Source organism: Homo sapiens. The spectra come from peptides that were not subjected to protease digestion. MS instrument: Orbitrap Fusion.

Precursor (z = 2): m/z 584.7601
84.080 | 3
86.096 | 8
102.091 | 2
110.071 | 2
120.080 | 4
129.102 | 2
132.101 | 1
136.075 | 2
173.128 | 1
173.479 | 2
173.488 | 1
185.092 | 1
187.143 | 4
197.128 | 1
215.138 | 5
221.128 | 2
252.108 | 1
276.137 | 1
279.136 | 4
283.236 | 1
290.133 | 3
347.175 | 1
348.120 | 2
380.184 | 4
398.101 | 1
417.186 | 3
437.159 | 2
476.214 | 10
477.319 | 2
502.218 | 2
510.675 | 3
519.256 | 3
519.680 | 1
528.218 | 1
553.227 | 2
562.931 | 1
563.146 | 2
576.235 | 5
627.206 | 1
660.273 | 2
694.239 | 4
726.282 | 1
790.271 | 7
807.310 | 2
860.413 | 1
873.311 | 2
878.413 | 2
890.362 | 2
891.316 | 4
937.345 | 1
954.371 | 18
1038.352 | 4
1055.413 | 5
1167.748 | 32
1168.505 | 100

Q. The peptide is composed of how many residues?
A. Number of residues: 9.

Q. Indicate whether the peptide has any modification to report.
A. Yes, this peptide carries oxidation on M4.

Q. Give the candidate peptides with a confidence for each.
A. ITFM[Oxidation]DQHNF
Confidence: 0.99

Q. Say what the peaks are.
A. 1168.505 parent | 954.371 y(7) | 86.096 Imm-L/I | 790.271 y(6)-NH3 | 1055.413 y(8) | 576.235 parent-NH3^2+ | 215.138 b(2) | 187.143 a(2) | 120.080 Imm-F | 417.186 y(3) | 807.310 y(6) | 110.071 Imm-H | 502.218 b(8)^2+ | 660.273 y(5) | 528.218 y(8)^2+ | 197.128 b(2)-H2O | 937.345 y(7)-NH3

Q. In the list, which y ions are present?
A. y3, y5, y6, y7 and y8.

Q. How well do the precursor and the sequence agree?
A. Computed m/z 584.7582, giving +3.2 ppm error.

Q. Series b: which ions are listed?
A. b2 and b8.